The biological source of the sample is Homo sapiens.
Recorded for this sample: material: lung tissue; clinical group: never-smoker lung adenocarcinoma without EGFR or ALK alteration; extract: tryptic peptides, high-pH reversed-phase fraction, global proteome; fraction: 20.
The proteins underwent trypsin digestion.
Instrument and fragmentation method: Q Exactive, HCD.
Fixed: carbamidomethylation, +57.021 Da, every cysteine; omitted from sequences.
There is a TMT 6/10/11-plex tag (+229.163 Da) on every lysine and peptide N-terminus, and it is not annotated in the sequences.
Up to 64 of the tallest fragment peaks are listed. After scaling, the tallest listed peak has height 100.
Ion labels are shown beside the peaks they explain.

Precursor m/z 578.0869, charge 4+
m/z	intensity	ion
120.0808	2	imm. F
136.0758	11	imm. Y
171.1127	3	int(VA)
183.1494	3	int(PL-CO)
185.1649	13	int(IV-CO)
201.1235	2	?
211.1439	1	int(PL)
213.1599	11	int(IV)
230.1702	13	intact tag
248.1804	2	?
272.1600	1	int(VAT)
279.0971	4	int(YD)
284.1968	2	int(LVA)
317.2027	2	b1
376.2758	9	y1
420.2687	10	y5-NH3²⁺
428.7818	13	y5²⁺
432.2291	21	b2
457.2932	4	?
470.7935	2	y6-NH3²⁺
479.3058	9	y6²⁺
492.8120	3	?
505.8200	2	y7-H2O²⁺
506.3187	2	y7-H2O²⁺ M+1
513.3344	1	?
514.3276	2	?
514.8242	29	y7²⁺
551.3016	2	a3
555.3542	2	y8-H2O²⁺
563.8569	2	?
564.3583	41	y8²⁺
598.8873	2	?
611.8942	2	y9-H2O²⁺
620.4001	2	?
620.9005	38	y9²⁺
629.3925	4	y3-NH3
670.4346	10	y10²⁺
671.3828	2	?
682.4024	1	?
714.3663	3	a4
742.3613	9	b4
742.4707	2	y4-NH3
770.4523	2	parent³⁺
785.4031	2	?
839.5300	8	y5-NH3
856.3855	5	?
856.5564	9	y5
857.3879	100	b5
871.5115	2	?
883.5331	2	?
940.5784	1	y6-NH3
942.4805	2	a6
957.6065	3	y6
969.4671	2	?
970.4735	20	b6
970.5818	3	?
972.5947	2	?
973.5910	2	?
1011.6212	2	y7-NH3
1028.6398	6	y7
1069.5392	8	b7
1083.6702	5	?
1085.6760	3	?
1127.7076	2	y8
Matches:
1. SDFYDIVLVATPLNRK [99%]
Modifications: only the fixed ones; Chemical formula: C101[13C]8H175N23[15N]2O29; Precursor error: -0.5 ppm; Matched intensity: 90%; Cleavages seen: 11 of 15; Species: Homo sapiens; Measured neutral mass: 2308.318 Da